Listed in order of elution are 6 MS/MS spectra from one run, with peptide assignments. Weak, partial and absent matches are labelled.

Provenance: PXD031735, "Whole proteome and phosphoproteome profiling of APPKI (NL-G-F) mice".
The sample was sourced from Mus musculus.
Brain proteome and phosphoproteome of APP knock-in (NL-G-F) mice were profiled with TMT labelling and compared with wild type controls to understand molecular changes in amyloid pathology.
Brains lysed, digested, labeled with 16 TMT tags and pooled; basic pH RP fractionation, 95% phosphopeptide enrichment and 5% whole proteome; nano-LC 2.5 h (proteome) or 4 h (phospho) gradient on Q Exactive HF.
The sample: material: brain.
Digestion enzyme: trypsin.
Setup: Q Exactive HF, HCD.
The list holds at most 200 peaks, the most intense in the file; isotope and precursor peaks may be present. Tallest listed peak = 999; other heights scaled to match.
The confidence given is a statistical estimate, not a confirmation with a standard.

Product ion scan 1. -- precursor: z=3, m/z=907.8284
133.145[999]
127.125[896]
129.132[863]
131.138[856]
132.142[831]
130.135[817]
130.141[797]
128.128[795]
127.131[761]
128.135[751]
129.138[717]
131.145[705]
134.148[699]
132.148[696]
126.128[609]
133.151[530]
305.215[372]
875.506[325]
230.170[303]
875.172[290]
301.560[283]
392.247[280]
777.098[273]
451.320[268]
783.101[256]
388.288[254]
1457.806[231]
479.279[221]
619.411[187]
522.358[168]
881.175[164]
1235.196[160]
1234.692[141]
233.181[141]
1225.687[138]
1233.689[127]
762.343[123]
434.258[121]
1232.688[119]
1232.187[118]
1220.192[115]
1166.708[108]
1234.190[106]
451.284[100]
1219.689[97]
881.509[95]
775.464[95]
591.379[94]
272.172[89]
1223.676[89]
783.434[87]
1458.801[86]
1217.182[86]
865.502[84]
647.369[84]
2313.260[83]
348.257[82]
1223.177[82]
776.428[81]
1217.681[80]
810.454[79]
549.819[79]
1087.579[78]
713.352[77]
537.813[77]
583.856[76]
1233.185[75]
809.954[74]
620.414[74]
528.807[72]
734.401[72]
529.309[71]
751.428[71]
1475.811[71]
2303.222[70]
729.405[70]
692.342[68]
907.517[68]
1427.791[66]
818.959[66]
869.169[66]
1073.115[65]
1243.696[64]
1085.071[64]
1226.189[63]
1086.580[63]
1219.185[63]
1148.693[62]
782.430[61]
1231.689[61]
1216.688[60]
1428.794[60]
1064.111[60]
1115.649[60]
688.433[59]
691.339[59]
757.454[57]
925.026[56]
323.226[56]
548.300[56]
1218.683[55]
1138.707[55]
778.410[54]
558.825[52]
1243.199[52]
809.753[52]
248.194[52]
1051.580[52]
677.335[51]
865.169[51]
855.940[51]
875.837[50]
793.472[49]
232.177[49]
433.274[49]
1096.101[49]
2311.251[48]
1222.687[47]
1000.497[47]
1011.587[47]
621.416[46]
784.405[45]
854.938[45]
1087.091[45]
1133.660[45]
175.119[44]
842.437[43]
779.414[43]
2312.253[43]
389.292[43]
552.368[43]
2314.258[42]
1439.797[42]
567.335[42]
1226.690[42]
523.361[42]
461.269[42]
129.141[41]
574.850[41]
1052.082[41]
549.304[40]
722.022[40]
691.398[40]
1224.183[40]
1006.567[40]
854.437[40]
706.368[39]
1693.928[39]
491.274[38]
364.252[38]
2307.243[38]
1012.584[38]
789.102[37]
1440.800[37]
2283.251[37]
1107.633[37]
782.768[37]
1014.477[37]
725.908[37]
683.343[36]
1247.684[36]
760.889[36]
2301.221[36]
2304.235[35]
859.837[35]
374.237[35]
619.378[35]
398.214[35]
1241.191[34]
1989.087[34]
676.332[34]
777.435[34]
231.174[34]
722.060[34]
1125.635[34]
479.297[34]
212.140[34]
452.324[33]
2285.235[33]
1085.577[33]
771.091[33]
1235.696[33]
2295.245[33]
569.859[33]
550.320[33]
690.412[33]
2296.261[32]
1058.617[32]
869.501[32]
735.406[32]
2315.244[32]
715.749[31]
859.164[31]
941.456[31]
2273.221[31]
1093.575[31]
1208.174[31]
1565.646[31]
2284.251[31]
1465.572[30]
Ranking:
* (+304.21)-SSPASK(+304.21)PGST(+79.97)PSRPSSAK(+304.21) - weak, 40%
* (+304.21)-SSPASK(+304.21)PGSTPSRPSS(+79.97)AK(+304.21) - weak, 40%
* (+304.21)-SSPASK(+304.21)PGS(+79.97)TPSRPSSAK(+304.21) - very weak, 15%
Too few site-determining ions to place the modification firmly.
Neutral mass: 2720.463 Da
Peak labels (first sequence): 451.320 y1, 522.358 y2, 793.472 y5, 1133.660 y8, 567.335 y8^2, 392.247 b1, 479.279 b2, 647.369 b4, 734.401 b5, 1166.708 b6, 583.856 b6^2, 591.379 y3-18, 775.464 y5-18, 1115.649 y8-18, 558.825 y8-17^2, 1216.688 y9-98, 1457.806 y12-98, 729.405 y12-98^2, 1073.115 y16-98^2, 461.269 b2-18, 1148.693 b6-18, 574.850 b6-18^2, 1051.580 b16-98^2, 364.252 a1, 451.284 a2, 619.378 a4, 1138.707 a6, 875.172 precursor-98^3, 688.433 int. PASK(+304.21), 305.215 whole tag, 126.128 reporter ion, 127.125 reporter ion, 127.131 reporter ion, 128.128 reporter ion, 128.135 reporter ion, 129.132 reporter ion, 129.138 reporter ion, 129.141 reporter ion, 130.135 reporter ion, 130.141 reporter ion, 131.138 reporter ion, 131.145 reporter ion, 132.142 reporter ion, 132.148 reporter ion, 133.145 reporter ion, 133.151 reporter ion, 134.148 reporter ion, 452.324 y1 iso1, 523.361 y2 iso1, 735.406 b5 iso1, 875.506 precursor-98^3 iso1, 875.837 precursor-98^3 iso2, 1052.082 b16-98^2 iso1, 1458.801 y12-98 iso1

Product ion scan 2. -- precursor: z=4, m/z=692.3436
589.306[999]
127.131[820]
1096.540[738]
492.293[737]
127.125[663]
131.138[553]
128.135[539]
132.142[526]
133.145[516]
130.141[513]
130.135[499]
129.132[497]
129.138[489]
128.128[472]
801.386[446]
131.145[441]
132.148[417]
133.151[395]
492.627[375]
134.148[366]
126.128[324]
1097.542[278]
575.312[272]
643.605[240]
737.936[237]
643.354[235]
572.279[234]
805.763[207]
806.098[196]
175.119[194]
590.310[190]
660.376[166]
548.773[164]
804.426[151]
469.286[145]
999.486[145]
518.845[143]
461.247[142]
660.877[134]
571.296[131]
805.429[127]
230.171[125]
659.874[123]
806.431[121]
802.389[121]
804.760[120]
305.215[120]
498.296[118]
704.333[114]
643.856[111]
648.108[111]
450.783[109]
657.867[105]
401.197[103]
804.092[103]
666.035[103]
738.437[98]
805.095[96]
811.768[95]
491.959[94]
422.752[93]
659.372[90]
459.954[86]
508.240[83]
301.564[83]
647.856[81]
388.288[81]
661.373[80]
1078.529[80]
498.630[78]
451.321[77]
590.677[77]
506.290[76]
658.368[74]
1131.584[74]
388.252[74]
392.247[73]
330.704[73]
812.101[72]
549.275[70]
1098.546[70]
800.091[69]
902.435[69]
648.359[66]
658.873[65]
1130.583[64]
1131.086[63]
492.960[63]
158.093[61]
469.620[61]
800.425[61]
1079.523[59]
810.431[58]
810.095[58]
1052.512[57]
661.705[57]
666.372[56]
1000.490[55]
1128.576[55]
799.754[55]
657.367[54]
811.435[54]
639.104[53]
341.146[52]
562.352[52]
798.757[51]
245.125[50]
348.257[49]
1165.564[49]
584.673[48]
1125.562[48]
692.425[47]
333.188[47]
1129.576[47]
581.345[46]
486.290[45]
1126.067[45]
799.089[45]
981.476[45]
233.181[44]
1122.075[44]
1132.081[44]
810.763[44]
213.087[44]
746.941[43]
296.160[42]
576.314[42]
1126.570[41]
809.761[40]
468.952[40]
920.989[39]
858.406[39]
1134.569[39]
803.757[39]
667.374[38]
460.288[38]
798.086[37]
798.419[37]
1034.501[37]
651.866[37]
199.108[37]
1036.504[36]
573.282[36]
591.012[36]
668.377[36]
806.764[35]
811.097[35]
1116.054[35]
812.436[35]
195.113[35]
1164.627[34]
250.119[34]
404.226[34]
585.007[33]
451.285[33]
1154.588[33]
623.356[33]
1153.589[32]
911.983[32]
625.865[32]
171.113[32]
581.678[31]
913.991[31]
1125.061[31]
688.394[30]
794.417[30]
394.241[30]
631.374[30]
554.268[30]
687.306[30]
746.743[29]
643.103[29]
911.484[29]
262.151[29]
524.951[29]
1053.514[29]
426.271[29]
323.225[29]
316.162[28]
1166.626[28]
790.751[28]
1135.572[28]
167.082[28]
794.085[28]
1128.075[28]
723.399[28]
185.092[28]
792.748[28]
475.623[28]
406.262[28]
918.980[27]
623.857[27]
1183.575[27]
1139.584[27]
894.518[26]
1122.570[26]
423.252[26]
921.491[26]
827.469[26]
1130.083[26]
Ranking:
* (+304.21)-SNS(+79.97)LRK(+304.21)ES(+79.97)PPTPDQGAASR - very strong, 98%
Chemical formula: C97[13C]14H188N30[15N]4O43P2
Error: +2.1 ppm
Neutral mass: 2765.345 Da
Peak labels: 175.119 y1, 262.151 y2, 333.188 y3, 404.226 y4, 461.247 y5, 589.306 y6, 704.333 y7, 801.386 y8, 401.197 y8^2, 902.435 y9, 999.486 y10, 1096.540 y11, 548.773 y11^2, 392.247 b1, 506.290 b2, 158.093 y1-17, 245.125 y2-17, 316.162 y3-17, 571.296 y6-18, 572.279 y6-17, 687.306 y7-17, 981.476 y10-18, 1078.529 y11-18, 1165.564 y12-98, 575.312 b3-98, 688.394 b4-98, 422.752 b5-98^2, 171.113 int. PT-28, 185.092 int. PD-28, 195.113 int. PP, 199.108 int. PT, 213.087 int. PD, 296.160 int. PPT, 341.146 int. PDQ, 508.240 int. PPTPD, 562.352 int. K(+304.21)E, 305.215 whole tag, 126.128 reporter ion, 127.125 reporter ion, 127.131 reporter ion, 128.128 reporter ion, 128.135 reporter ion, 129.132 reporter ion, 129.138 reporter ion, 130.135 reporter ion, 130.141 reporter ion, 131.138 reporter ion, 131.145 reporter ion, 132.142 reporter ion, 132.148 reporter ion, 133.145 reporter ion, 133.151 reporter ion, 134.148 reporter ion, 423.252 b5-98^2 iso1, 549.275 y11^2 iso1, 573.282 y6-17 iso1, 576.314 b3-98 iso1, 590.310 y6 iso1, 802.389 y8 iso1, 1000.490 y10 iso1, 1079.523 y11-18 iso1, 1097.542 y11 iso1, 1098.546 y11 iso2

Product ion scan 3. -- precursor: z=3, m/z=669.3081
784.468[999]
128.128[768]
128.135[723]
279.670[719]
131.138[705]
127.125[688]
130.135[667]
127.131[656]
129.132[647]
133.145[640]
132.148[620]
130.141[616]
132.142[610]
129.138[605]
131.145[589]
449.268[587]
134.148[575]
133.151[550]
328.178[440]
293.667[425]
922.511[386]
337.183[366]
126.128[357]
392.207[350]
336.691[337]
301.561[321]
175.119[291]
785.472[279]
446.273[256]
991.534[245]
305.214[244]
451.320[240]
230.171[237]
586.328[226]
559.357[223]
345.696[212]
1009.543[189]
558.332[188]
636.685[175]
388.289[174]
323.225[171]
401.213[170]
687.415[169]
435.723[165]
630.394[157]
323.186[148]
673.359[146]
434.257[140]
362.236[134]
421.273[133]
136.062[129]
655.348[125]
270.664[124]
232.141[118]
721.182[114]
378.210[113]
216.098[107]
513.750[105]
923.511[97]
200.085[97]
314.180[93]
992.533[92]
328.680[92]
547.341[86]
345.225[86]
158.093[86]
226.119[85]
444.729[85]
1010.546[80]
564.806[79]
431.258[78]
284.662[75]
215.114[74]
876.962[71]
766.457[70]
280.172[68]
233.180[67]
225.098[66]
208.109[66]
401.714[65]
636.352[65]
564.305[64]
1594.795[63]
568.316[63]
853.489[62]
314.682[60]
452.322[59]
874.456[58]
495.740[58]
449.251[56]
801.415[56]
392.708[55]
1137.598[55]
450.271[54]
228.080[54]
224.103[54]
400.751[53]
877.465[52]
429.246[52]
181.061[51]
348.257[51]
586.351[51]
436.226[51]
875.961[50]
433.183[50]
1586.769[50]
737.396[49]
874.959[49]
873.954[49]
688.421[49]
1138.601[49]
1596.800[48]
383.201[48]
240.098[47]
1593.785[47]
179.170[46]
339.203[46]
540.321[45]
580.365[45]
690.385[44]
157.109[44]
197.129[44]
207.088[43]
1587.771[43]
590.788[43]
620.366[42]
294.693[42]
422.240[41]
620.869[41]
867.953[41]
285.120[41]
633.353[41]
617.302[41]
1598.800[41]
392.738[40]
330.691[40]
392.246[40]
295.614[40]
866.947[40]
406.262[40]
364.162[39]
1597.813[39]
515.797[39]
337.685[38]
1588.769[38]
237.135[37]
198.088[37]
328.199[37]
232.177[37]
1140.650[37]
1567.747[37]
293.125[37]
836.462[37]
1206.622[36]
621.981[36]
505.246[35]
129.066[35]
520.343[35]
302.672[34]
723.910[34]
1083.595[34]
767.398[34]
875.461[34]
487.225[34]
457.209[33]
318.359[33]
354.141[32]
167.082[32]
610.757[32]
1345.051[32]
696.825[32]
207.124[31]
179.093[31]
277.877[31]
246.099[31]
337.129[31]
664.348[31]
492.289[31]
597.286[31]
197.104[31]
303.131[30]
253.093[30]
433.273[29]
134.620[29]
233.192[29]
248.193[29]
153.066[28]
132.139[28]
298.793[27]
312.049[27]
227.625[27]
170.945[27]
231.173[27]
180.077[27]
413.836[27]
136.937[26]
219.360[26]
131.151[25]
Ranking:
* (+304.21)-GSHSQS(+79.97)SS(+79.97)PGALTLGR - weak, 55%
* (+304.21)-GSHSQSS(+79.97)S(+79.97)PGALTLGR - very weak, 35%
Too few site-determining ions to place the modification firmly.
Neutral mass: 2004.902 Da
Peak labels (first sequence): 175.119 y1, 232.141 y2, 345.225 y3, 446.273 y4, 559.357 y5, 630.394 y6, 687.415 y7, 784.468 y8, 392.738 y8^2, 362.236 b1, 449.268 b2, 586.328 b3, 293.667 b3^2, 673.359 b4, 337.183 b4^2, 801.415 b5, 401.213 b5^2, 157.109 y1-18, 158.093 y1-17, 215.114 y2-17, 328.199 y3-17, 429.246 y4-17, 766.457 y8-18, 853.489 y9-98, 431.258 b2-18, 568.316 b3-18, 284.662 b3-18^2, 655.348 b4-18, 328.178 b4-18^2, 392.207 b5-18^2, 435.723 b6-98^2, 421.273 a2, 558.332 a3, 129.066 int. GA, 197.104 int. SH-28, 198.088 int. SQ-18, 207.088 int. SH-18, 216.098 int. SQ, 225.098 int. SH, 226.119 int. PGA, 339.203 int. PGAL, 305.214 whole tag, 126.128 reporter ion, 127.125 reporter ion, 127.131 reporter ion, 128.128 reporter ion, 128.135 reporter ion, 129.132 reporter ion, 129.138 reporter ion, 130.135 reporter ion, 130.141 reporter ion, 131.138 reporter ion, 131.145 reporter ion, 131.151 reporter ion, 132.139 reporter ion, 132.142 reporter ion, 132.148 reporter ion, 133.145 reporter ion, 133.151 reporter ion, 134.148 reporter ion, 328.680 b4-18^2 iso1, 337.685 b4^2 iso1, 392.708 b5-18^2 iso1, 401.714 b5^2 iso1, 436.226 b6-98^2 iso1, 450.271 b2 iso1, 688.421 y7 iso1, 785.472 y8 iso1

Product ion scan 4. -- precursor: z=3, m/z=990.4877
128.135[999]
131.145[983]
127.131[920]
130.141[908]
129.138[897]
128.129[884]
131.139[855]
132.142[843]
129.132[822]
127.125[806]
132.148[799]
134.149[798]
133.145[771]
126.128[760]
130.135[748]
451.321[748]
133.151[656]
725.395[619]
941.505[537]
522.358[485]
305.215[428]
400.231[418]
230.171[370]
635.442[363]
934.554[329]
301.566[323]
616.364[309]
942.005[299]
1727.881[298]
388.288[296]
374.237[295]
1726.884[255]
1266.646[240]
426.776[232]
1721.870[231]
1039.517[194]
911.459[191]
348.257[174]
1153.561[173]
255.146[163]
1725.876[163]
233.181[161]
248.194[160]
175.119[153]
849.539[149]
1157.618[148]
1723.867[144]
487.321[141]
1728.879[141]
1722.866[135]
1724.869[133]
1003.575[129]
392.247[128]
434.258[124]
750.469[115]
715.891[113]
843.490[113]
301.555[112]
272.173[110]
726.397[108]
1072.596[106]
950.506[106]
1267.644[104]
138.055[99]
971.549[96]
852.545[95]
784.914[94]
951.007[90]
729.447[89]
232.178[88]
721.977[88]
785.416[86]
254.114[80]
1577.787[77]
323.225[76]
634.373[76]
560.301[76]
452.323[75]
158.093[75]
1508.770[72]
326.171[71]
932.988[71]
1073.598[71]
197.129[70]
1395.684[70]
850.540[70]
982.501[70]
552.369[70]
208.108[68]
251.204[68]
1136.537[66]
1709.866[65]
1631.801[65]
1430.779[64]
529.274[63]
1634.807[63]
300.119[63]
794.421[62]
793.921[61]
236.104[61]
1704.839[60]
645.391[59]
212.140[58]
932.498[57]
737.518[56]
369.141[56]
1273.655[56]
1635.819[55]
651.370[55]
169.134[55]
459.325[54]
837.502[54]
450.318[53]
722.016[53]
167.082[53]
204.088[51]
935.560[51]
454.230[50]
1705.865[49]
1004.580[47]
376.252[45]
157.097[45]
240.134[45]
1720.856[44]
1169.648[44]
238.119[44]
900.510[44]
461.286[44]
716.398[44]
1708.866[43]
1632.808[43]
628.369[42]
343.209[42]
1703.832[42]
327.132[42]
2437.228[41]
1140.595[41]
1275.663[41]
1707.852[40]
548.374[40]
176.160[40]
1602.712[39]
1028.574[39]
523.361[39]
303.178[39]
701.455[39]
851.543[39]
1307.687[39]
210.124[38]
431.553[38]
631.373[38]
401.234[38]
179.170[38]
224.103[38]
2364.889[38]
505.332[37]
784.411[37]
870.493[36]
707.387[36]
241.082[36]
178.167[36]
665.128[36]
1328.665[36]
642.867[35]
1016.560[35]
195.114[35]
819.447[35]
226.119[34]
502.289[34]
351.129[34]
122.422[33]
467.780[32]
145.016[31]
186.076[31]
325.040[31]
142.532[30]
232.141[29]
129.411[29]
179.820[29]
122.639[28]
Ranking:
* (+304.21)-K(+304.21)DSFSQESS(+79.97)PSS(+79.97)PSDLAK(+304.21) - moderate, 75%
* (+304.21)-K(+304.21)DSFSQES(+79.97)SPSS(+79.97)PSDLAK(+304.21) - very weak, 15%
Too few site-determining ions to place the modification firmly.
Neutral mass: 2968.441 Da
Peak labels (first sequence): 451.321 y1, 522.358 y2, 635.442 y3, 750.469 y4, 837.502 y5, 934.554 y6, 467.780 y6^2, 737.518 b1, 852.545 b2, 426.776 b2^2, 651.370 b6^2, 1430.779 b7, 715.891 b7^2, 505.332 y2-17, 1003.575 y7-98, 502.289 y7-98^2, 461.286 b3-18^2, 707.387 b7-17^2, 793.921 b9-98^2, 300.119 int. PSD, 305.215 whole tag, 126.128 reporter ion, 127.125 reporter ion, 127.131 reporter ion, 128.129 reporter ion, 128.135 reporter ion, 129.132 reporter ion, 129.138 reporter ion, 130.135 reporter ion, 130.141 reporter ion, 131.139 reporter ion, 131.145 reporter ion, 132.142 reporter ion, 132.148 reporter ion, 133.145 reporter ion, 133.151 reporter ion, 134.149 reporter ion, 452.323 y1 iso1, 523.361 y2 iso1, 716.398 b7^2 iso1, 794.421 b9-98^2 iso1, 935.560 y6 iso1, 1004.580 y7-98 iso1

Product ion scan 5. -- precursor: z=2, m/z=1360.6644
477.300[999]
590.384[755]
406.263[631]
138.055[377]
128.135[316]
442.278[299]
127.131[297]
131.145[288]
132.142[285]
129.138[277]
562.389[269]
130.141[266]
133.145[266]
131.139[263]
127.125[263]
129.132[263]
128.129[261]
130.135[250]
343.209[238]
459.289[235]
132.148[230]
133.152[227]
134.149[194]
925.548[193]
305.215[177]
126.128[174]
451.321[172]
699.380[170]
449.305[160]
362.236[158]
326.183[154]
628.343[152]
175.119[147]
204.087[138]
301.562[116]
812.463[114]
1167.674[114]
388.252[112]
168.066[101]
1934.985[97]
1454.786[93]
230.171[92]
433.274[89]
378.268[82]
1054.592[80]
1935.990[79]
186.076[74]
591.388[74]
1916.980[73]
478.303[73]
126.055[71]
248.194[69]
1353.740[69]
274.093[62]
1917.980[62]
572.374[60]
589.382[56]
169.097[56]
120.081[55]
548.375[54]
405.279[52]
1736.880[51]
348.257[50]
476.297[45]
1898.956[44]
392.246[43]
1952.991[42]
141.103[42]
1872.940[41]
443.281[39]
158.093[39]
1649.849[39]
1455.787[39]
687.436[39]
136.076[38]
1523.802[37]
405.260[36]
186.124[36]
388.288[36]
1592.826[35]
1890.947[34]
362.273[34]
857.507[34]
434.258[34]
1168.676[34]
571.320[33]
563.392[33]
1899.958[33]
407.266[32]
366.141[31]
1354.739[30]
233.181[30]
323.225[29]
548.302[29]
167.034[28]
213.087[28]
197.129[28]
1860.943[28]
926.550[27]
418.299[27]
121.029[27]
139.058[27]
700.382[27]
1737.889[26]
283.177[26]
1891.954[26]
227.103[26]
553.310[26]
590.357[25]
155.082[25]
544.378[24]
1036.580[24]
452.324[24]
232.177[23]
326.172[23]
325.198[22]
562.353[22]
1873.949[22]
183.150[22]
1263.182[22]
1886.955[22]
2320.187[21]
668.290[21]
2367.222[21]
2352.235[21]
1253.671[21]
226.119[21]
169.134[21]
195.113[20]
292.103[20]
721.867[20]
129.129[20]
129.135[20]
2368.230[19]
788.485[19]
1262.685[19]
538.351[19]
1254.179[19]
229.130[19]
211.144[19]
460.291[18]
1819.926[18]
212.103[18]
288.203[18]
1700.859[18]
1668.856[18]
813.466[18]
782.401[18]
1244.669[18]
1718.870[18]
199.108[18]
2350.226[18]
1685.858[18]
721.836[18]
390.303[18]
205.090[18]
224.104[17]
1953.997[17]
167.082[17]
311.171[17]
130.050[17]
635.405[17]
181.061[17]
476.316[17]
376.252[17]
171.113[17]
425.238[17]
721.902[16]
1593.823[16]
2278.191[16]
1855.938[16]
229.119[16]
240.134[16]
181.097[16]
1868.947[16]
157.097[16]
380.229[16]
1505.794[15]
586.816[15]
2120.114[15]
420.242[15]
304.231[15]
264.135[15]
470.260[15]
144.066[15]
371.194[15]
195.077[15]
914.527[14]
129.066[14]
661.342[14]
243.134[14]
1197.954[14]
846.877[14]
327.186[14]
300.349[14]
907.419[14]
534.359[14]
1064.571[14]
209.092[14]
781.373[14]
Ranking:
* (+304.21)-TALPTS(+79.97)GSS(+79.97)TGELELLAGEVPAR - weak, 55%
* (+304.21)-TALPTS(+79.97)GS(+79.97)STGELELLAGEVPAR - very weak, 20%
* (+304.21)-TALPTSGS(+79.97)S(+79.97)TGELELLAGEVPAR - very weak, 20%
Too few site-determining ions to place the modification firmly.
Neutral mass: 2719.314 Da
Peak labels (first sequence): 175.119 y1, 343.209 y3, 442.278 y4, 571.320 y5, 628.343 y6, 699.380 y7, 812.463 y8, 925.548 y9, 1054.592 y10, 1167.674 y11, 1353.740 y13, 1454.786 y14, 406.263 b1, 477.300 b2, 590.384 b3, 687.436 b4, 788.485 b5, 158.093 y1-17, 229.130 y2-17, 325.198 y3-18, 326.183 y3-17, 553.310 y5-18, 1036.580 y10-18, 1523.802 y15-98, 459.289 b2-18, 572.374 b3-18, 857.507 b6-98, 914.527 b7-98, 378.268 a1, 449.305 a2, 562.389 a3, 129.066 int. AG, 141.103 int. PA-28, 169.097 int. PA, 169.134 int. VP-28, 171.113 int. PT-28, 181.097 int. PT-18, 183.150 int. LP-28, 197.129 int. VP, 199.108 int. PT, 211.144 int. LP, 229.119 int. EV, 243.134 int. EL, 326.172 int. EVP, 371.194 int. LAGE, 305.215 whole tag, 126.128 reporter ion, 127.125 reporter ion, 127.131 reporter ion, 128.129 reporter ion, 128.135 reporter ion, 129.129 reporter ion, 129.132 reporter ion, 129.135 reporter ion, 129.138 reporter ion, 130.135 reporter ion, 130.141 reporter ion, 131.139 reporter ion, 131.145 reporter ion, 132.142 reporter ion, 132.148 reporter ion, 133.145 reporter ion, 133.152 reporter ion, 134.149 reporter ion, 327.186 y3-17 iso1, 407.266 b1 iso1, 443.281 y4 iso1, 460.291 b2-18 iso1, 478.303 b2 iso1, 563.392 a3 iso1, 591.388 b3 iso1, 700.382 y7 iso1, 813.466 y8 iso1, 926.550 y9 iso1, 1168.676 y11 iso1, 1354.739 y13 iso1, 1455.787 y14 iso1

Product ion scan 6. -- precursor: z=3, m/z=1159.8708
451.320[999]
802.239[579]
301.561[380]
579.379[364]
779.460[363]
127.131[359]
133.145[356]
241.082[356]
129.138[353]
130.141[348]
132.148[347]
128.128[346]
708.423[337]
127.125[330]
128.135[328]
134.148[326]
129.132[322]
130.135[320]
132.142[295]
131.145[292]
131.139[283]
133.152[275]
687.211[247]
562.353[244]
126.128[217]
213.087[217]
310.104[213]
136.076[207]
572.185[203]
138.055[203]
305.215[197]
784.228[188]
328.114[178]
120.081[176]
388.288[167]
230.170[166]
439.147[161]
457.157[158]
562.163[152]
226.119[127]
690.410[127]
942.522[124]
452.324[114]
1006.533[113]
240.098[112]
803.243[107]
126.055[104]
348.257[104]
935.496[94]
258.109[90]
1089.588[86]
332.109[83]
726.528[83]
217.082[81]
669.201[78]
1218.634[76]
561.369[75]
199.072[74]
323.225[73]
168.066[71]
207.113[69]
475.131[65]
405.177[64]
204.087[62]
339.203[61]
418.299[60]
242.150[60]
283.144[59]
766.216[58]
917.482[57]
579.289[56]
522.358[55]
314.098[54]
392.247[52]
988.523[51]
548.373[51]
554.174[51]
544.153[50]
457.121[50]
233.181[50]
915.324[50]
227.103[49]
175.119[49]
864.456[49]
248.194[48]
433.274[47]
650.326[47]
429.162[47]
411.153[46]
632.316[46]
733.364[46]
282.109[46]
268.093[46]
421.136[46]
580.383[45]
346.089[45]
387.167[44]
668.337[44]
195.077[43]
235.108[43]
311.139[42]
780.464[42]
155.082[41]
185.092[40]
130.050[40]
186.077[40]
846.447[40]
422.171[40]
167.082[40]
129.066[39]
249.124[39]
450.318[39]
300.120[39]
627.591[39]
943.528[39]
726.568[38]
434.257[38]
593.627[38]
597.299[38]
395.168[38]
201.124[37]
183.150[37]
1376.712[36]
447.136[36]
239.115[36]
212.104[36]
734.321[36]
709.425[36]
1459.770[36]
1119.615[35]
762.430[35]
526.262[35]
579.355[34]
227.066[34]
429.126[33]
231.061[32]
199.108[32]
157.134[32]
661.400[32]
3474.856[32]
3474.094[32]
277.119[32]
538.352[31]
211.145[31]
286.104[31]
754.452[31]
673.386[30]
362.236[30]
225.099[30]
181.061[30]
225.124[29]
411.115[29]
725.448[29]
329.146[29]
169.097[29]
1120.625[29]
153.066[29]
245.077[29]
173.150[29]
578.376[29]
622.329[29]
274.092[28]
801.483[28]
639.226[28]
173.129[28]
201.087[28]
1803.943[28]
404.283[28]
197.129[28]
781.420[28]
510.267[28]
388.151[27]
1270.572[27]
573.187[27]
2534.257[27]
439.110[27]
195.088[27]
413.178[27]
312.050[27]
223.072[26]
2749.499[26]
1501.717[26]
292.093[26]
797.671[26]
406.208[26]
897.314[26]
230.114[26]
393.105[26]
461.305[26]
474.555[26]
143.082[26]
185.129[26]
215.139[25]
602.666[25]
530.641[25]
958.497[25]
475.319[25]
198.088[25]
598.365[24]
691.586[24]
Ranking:
* (+42.01)-SES(+79.97)EDDDIPQLSSHTLAALQEFYAEQK(+304.21) - weak, 55%
* (+42.01)-S(+79.97)ESEDDDIPQLSSHTLAALQEFYAEQK(+304.21) - weak, 40%
Too few site-determining ions to place the modification firmly.
Neutral mass: 3476.591 Da
Peak labels (first sequence): 451.320 y1, 579.379 y2, 708.423 y3, 779.460 y4, 942.522 y5, 1089.588 y6, 1218.634 y7, 1459.770 y9, 561.369 y2-18, 562.353 y2-17, 690.410 y3-18, 762.430 y4-17, 241.082 b2-18, 328.114 b3-98, 457.157 b4-98, 572.185 b5-98, 687.211 b6-98, 802.239 b7-98, 915.324 b8-98, 143.082 int. AA, 157.134 int. LA-28, 173.129 int. LS-28, 183.150 int. IP-28, 185.129 int. LA, 197.129 int. TL-18, 201.087 int. AE, 201.124 int. LS, 207.113 int. YA-28, 211.145 int. IP, 215.139 int. TL, 217.082 int. ED-28, 225.099 int. SH, 226.119 int. PQ, 227.066 int. ED-18, 230.114 int. QE-28, 231.061 int. DD, 235.108 int. YA, 239.115 int. HT, 240.098 int. QE-18, 242.150 int. QL, 245.077 int. ED, 249.124 int. EF-28, 258.109 int. QE, 277.119 int. EF, 283.144 int. FY-28, 311.139 int. FY, 329.146 int. AEQ, 339.203 int. IPQ, 346.089 int. DDD, 387.167 int. QEF-18, 405.177 int. QEF, 413.178 int. SSHT, 475.131 int. EDDD, 650.326 int. PQLSSH, 120.081 immonium F, 136.076 immonium Y, 305.215 whole tag, 126.128 reporter ion, 127.125 reporter ion, 127.131 reporter ion, 128.128 reporter ion, 128.135 reporter ion, 129.132 reporter ion, 129.138 reporter ion, 130.135 reporter ion, 130.141 reporter ion, 131.139 reporter ion, 131.145 reporter ion, 132.142 reporter ion, 132.148 reporter ion, 133.145 reporter ion, 133.152 reporter ion, 134.148 reporter ion, 452.324 y1 iso1, 573.187 b5-98 iso1, 580.383 y2 iso1, 709.425 y3 iso1, 780.464 y4 iso1, 803.243 b7-98 iso1, 943.528 y5 iso1